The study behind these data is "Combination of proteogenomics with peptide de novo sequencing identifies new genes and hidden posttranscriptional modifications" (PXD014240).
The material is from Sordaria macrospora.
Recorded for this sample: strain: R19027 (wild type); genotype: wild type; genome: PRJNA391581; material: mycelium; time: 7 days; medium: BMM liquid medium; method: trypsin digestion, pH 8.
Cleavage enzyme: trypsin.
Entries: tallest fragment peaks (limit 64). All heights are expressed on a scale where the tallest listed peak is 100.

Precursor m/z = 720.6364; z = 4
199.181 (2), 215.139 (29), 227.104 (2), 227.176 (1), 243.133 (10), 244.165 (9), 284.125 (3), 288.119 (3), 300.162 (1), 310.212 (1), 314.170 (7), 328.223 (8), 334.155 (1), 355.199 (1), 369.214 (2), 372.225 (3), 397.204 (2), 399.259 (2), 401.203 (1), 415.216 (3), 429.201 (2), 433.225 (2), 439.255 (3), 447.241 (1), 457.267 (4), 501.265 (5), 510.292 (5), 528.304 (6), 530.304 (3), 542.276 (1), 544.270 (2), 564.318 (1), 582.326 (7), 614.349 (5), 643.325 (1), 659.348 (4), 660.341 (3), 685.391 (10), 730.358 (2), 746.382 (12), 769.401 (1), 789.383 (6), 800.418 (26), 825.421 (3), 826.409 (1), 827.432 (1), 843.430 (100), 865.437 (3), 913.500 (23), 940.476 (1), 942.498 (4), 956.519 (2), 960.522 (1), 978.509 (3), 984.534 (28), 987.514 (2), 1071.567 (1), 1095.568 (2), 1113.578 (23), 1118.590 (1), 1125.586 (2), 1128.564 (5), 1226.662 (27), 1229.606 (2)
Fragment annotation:
| m/z | ion |
|---|---|
| 530.304 | y4 |
| 659.348 | y5 +E |
| 746.382 | y6 +S |
| 843.430 | y7 +P |
| 942.498 | y8 +V |
| 1128.564 | y10 +GE |
| 1229.606 | y11 +T |
| 582.326 | b6 |
| 865.437 | b9 +PEG |
| 433.225 | b9 2+ |
| 978.509 | b10 +L |
| 1125.586 | b11 +F |
| 825.421 | y7-H2O |
| 826.409 | y7-NH3 |
| 564.318 | b6-H2O |
| 960.522 | b10-H2O |
| 284.125 | int. PEG |
| 288.119 | int. TGE |
| 310.212 | int. LLT-H2O |
| 328.223 | int. LLT |
| 355.199 | int. KEP |
| 397.204 | int. LPEG |
| 401.203 | int. LTGE |
| 447.241 | int. LFW |
| 730.358 | int. PEGLFW |
Sequences that fit:
  GGKEPLPEGLFWLLLTGEVPSEQQVR (confidence 90%)
Mods: none
Molecular formula: C132H207N33O39
Theoretical neutral mass: 2878.5229 Da
Explained intensity: 41%
Protein: Citrate synthase (SMACR_02401, A0A8S8ZFM5)
Position in protein: 115-140
Protein's organism: Sordaria macrospora
Observed mass: 2878.516 Da
Residues the ladder does not order: G1-L6, P7-G9, W12-L15, G17-E18, Q23-R26